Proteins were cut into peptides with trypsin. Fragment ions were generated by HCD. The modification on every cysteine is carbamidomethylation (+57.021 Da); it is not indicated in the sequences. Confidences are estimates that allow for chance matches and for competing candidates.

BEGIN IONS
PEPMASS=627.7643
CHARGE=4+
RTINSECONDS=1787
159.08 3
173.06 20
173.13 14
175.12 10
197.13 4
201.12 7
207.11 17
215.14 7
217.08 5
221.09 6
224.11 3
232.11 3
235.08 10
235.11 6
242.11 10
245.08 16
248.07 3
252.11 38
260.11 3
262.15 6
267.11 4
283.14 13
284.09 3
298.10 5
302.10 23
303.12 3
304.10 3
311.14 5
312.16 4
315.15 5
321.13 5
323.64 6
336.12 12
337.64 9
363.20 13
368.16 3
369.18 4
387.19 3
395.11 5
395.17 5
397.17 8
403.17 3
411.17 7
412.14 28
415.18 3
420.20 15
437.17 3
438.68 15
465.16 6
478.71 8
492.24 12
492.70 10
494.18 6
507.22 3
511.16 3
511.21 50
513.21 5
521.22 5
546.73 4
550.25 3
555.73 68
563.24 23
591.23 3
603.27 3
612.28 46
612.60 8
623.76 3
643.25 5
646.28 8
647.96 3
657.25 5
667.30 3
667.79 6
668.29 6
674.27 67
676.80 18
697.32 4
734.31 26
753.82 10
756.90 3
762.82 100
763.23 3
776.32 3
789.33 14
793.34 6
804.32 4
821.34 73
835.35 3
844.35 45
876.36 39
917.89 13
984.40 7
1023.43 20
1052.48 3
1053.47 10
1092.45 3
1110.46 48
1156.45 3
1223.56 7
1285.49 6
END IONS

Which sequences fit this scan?
NHCVYFYGDEISFSCHETSR 99%

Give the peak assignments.
internal GD = 173.06; internal IS-CO = 173.13; y1 = 175.12; internal IS = 201.12; internal SF-CO = 207.11; internal DE-CO = 217.08; internal YG = 221.09; a2 = 224.11; internal CV-CO = 232.11; b2-NH3 = 235.08; internal SF = 235.11; internal DE = 245.08; internal SC = 248.07; b2 = 252.11; internal CV = 260.11; y2 = 262.15; internal HE = 267.11; internal YF-CO = 283.14; internal GDE-H2O = 284.09; internal HC = 298.10; internal GDE = 302.10; internal YF = 311.14; y5(2+) = 315.15; internal YGD = 336.12; b5(2+) = 337.64; y3 = 363.20; internal FYG = 368.16; b3-NH3 = 395.11; y6(2+) = 395.17; b6(2+) = 411.17; b3 = 412.14; internal GDEI = 415.18; y7(2+) = 438.68; internal YGDE = 465.16; y4 = 492.24; b7(2+) = 492.70; b4-NH3 = 494.18; b4 = 511.21; b8(2+) = 521.22; y9-H2O(2+) = 546.73; y9(2+) = 555.73; y14(3+) = 563.24; y10-H2O(2+) = 603.27; y10(2+) = 612.28; b10(2+) = 643.25; a5 = 646.28; b5-NH3 = 657.25; y11-H2O(2+) = 667.79; y11-H2O(2+) iso1 = 668.29; b5 = 674.27; y11(2+) = 676.80; y12(2+) = 734.31; y13-H2O(2+) = 753.82; y13(2+) = 762.82; y6 = 789.33; a6 = 793.34; b6-NH3 = 804.32; b6 = 821.34; y14-H2O(2+) = 835.35; y14(2+) = 844.35; y7 = 876.36; y15(2+) = 917.89; b7 = 984.40; y8 = 1023.43; y9-H2O = 1092.45; y9 = 1110.46; b9 = 1156.45; y10 = 1223.56; b10 = 1285.49

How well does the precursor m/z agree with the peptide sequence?
The mass error is +0.4 ppm, as the calculated m/z is 627.7640.

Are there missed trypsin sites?
None present.